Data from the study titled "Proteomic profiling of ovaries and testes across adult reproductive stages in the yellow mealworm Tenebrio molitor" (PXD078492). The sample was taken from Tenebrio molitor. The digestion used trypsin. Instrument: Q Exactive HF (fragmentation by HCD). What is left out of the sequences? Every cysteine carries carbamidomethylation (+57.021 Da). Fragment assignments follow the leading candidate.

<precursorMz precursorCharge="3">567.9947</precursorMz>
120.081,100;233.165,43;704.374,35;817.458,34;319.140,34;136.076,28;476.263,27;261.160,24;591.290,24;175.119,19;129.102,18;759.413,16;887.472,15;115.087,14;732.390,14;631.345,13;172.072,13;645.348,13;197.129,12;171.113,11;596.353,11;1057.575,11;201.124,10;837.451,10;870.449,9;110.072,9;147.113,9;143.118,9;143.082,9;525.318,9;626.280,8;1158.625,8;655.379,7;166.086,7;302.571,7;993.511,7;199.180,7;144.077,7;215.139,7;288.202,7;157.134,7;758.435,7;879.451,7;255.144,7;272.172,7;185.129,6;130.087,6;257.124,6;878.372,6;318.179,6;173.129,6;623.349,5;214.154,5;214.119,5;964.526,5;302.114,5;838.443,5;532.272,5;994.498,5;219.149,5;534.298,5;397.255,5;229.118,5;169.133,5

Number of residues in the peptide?
16 amino acid residues.

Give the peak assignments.
110.072	Imm-H
120.081	Imm-F
129.102	y1-H2O
130.087	y1-NH3
136.076	Imm-Y
147.113	y1
233.165	a2
261.160	b2
318.179	int(FVA)
397.255	y3
525.318	y5
596.353	y6
759.413	y7
870.449	y8-NH3
887.472	y8
1057.575	y10
1158.625	y11

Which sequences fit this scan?
LFVALTGIQYAGAHLK (firm, 99%)

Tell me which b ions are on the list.
b2.